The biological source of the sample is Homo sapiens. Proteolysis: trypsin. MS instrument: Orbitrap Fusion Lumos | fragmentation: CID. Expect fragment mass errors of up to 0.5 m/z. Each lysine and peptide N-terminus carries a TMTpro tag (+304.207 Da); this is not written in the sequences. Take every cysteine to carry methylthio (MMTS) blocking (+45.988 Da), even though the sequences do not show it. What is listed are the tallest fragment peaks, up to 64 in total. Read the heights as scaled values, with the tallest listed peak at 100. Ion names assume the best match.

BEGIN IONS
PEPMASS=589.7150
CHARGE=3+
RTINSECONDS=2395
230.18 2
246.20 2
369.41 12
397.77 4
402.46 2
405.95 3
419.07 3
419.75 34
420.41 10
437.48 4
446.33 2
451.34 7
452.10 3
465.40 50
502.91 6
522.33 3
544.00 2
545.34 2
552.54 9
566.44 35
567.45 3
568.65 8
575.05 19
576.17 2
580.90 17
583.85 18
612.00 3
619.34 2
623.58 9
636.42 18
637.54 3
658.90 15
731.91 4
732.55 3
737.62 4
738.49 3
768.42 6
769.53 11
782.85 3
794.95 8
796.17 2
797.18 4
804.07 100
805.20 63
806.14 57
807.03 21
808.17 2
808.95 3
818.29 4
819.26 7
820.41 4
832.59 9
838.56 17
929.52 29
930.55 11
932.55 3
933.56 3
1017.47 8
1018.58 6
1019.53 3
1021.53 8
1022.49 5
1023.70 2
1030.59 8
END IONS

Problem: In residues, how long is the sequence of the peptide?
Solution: Residues: 8.

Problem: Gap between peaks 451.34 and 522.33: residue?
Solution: The residue mass of alanine (A) is 71.04, which matches the gap of 70.99.

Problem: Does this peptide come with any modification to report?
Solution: No modification to report.

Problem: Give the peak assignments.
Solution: 369.41: b1^2; 419.75: b2^2; 451.34: y1; 465.40: y6^2; 522.33: y2; 566.44: b5^2; 583.85: precursor-H2O^3; 619.34: y3-NH3; 623.58: b6^2; 636.42: y3; 637.54: y3+i; 658.90: b7^2; 737.62: b1; 832.59: y5; 838.56: b2; 929.52: y6; 930.55: y6+i; 1030.59: y7

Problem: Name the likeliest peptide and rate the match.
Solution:
- KTPPVNAK, almost certain

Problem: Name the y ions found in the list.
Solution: y1, y2, y3, y5, y6 and y7.

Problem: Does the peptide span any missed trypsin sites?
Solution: The count is 1, after K1.

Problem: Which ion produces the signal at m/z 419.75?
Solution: The m/z 419.75 peak is b2^2, meaning the first 2 residues (KT), charge 2+.